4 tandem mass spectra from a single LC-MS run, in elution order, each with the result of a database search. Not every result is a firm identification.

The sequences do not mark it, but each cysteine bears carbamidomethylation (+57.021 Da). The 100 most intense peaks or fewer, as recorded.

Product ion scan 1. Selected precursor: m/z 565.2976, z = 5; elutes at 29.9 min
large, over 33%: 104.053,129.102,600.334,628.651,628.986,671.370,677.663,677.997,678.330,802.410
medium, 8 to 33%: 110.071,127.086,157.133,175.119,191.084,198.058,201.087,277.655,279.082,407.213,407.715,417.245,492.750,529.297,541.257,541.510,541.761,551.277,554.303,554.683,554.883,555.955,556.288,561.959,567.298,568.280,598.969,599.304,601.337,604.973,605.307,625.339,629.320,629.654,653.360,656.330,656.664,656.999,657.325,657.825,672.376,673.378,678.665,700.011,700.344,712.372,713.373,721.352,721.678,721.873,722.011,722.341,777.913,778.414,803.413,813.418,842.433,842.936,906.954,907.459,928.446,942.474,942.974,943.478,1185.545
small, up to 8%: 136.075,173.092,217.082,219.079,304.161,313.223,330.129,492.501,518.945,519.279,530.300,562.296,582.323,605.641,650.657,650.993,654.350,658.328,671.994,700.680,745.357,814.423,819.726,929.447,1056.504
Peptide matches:
1. EASVPLGTVVVPGDSDLELCRAHIER at M+3	0.80
Measured neutral mass: 2821.452 Da (M+3 peak)
Assigned peaks: 110.071 immonium H, 173.092 a2, 175.119 y1, 201.087 b2, 277.655 y4^2+, 304.161 y2, 417.245 y3, 554.303 y4, 625.339 y5, 654.350 b7

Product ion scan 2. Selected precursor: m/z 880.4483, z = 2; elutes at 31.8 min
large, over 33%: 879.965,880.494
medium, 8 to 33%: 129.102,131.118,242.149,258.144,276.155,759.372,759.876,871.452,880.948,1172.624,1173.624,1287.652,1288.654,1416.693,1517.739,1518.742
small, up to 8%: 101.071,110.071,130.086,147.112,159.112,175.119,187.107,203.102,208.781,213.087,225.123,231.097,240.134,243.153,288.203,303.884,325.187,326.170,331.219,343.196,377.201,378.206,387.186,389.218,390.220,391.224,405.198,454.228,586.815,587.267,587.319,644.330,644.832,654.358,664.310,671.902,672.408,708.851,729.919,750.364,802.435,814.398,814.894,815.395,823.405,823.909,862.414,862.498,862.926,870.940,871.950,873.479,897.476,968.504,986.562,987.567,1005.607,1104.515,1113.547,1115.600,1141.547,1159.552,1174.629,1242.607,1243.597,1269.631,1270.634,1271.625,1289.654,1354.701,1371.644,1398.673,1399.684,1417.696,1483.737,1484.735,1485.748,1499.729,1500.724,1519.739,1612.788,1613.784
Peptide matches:
1. LQTEN(deam)GELARQLEEK at M+1	0.90
Protein: Myosin-6 (MYH6, P13533) | Organism: Homo sapiens | Measured neutral mass: 1758.882 Da (M+1 peak)
Assigned peaks: 101.071 immonium Q, 129.102 y1-H2O, 130.086 y1-NH3, 147.112 y1, 203.102 TE-CO internal, 213.087 TE-H2O internal, 225.123 b2-NH3, 231.097 TE internal, 242.149 b2, 243.153 b2 13C, 258.144 y2-H2O, 276.155 y2, 325.187 b3-H2O, 326.170 b3-NH3, 343.196 b3, 387.186 y3-H2O, 405.198 y3, 454.228 b4-H2O, 586.815 y10^2+, 587.267 b5, 587.319 y10^2+ 13C, 644.330 y11^2+, 644.832 y11^2+ 13C, 708.851 y12^2+, 750.364 y13-H2O^2+, 759.372 y13^2+, 759.876 y13^2+ 13C, 802.435 y6, 814.398 y14-H2O^2+, 814.894 y14-NH3^2+, 815.395 y14-NH3^2+ 13C, 823.405 y14^2+, 823.909 y14^2+ 13C, 870.940 precursor-H2O^2+, 873.479 y7, 986.562 y8, 987.567 y8 13C, 1113.547 b10, 1115.600 y9, 1172.624 y10, 1173.624 y10 13C, 1174.629 y10 13C2, 1269.631 y11-H2O, 1270.634 y11-H2O 13C, 1287.652 y11, 1288.654 y11 13C, 1289.654 y11 13C2, 1354.701 b12, 1398.673 y12-H2O, 1399.684 y12-H2O 13C, 1416.693 y12, 1417.696 y12 13C, 1483.737 b13, 1484.735 b13 13C, 1485.748 b13 13C2, 1499.729 y13-H2O, 1500.724 y13-NH3, 1517.739 y13, 1518.742 y13 13C, 1519.739 y13 13C2, 1612.788 b14, 1613.784 b14 13C

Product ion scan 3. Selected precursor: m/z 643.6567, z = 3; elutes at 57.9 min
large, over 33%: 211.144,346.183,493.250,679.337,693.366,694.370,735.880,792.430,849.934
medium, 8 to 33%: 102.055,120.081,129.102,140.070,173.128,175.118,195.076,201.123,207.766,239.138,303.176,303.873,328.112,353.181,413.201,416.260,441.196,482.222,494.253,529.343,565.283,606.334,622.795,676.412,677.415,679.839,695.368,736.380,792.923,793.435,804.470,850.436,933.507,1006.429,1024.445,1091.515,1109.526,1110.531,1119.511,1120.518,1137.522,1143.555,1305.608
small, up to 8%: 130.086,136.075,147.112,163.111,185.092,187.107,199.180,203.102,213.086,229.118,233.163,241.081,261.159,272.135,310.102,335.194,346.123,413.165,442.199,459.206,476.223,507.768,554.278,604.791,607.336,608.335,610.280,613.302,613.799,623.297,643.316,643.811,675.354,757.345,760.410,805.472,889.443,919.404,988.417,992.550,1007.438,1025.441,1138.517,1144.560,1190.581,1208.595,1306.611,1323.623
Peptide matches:
1. ETDLLLDDSLVSIFGNR plus a sodium ion in place of a proton (+21.982 Da), site not determined	0.90
Protein: Peroxiredoxin-5, mitochondrial (PRDX5, P30044) | Organism: Homo sapiens | Measured neutral mass: 1927.948 Da
Assigned peaks: 102.055 a1, 120.081 immonium F, 173.128 SL-CO internal, 175.118 y1, 187.107 VS internal, 201.123 SL internal, 203.102 a2, 213.086 b2-H2O, 229.118 DL internal, 233.163 IF-CO internal, 261.159 IF internal, 272.135 y2-NH3, 328.112 b3-H2O, 346.123 b3, 346.183 y3, 441.196 b4-H2O, 442.199 b4-H2O 13C, 459.206 b4, 476.223 y4-NH3, 493.250 y4, 494.253 y4 13C, 554.278 b5-H2O, 565.283 y10^2+, 606.334 y5, 607.336 y5 13C, 622.795 y11^2+, 623.297 y11^2+ 13C, 675.354 y6-H2O, 679.337 y12^2+, 679.839 y12^2+ 13C, 693.366 y6, 694.370 y6 13C, 695.368 y6 13C2, 735.880 y13^2+, 736.380 y13^2+ 13C, 792.430 y7, 793.435 y7 13C, 849.934 y15^2+, 850.436 y15^2+ 13C, 919.404 b8-H2O, 992.550 y9, 1006.429 b9-H2O, 1007.438 b9-H2O 13C, 1024.445 b9, 1025.441 b9 13C, 1109.526 a10, 1110.531 a10 13C, 1119.511 b10-H2O, 1120.518 b10-H2O 13C, 1137.522 b10, 1138.517 b10 13C, 1305.608 b12-H2O, 1306.611 b12-H2O 13C, 1323.623 b12

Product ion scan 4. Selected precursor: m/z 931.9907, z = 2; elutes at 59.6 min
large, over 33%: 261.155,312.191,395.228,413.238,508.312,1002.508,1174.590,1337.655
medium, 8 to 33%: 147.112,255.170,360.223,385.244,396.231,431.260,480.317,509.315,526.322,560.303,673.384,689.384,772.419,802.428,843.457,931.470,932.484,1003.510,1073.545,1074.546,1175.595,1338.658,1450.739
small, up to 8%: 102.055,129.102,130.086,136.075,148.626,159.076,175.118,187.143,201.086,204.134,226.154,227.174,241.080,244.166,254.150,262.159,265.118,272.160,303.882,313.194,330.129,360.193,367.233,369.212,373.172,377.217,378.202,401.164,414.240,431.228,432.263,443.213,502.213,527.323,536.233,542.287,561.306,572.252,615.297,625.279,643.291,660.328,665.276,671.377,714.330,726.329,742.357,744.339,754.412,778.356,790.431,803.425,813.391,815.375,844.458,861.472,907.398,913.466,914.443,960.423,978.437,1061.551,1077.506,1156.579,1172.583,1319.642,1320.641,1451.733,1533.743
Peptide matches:
1. (fo)-LLGTIYTAAEEIEAVGGK	0.90
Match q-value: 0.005 | Protein: Hydroxysteroid dehydrogenase-like protein 2 (HSDL2, Q6YN16) | Organism: Homo sapiens | Measured neutral mass: 1861.967 Da
Assigned peaks: 102.055 immonium E, 129.102 y1-H2O, 130.086 y1-NH3, 136.075 immonium Y, 147.112 y1, 159.076 GT internal, 201.086 AE internal, 204.134 y2, 227.174 a2, 254.150 LGT-H2O internal, 255.170 b2, 261.155 y3, 262.159 y3 13C, 265.118 YT internal, 272.160 LGT internal, 312.191 b3, 313.194 b3 13C, 330.129 AEE internal, 360.193 TIY-H2O internal, 360.223 y4, 373.172 TAAE internal, 378.202 TIY internal, 385.244 a4, 395.228 b4-H2O, 396.231 b4-H2O 13C, 401.164 AAEE internal, 413.238 b4, 414.240 b4 13C, 431.260 y5, 432.263 y5 13C, 443.213 AEEI internal, 508.312 b5-H2O, 509.315 b5-H2O 13C, 526.322 b5, 527.323 b5 13C, 542.287 y6-H2O, 560.303 y6, 561.306 y6 13C, 660.328 y13-H2O^2+, 671.377 b6-H2O, 673.384 y7, 689.384 b6, 772.419 b7-H2O, 790.431 b7, 802.428 y8, 803.425 y8 13C, 843.457 b8-H2O, 844.458 b8-H2O 13C, 861.472 b8, 913.466 y9-H2O, 914.443 y9-NH3, 1002.508 y10, 1003.510 y10 13C, 1061.551 b10, 1073.545 y11, 1074.546 y11 13C, 1156.579 y12-H2O, 1172.583 b11-H2O, 1174.590 y12, 1175.595 y12 13C, 1319.642 y13-H2O, 1320.641 y13-H2O 13C, 1337.655 y13, 1338.658 y13 13C, 1450.739 y14, 1451.733 y14 13C

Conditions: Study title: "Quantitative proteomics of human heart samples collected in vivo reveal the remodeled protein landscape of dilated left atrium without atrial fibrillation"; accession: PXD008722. Species sampled: Homo sapiens. Recorded for this sample: material: right atrium biopsy; clinical group: mitral valve regurgitation; fraction: 12. Proteins were subjected to digestion with trypsin. Which instrument and fragmentation? Q Exactive and HCD.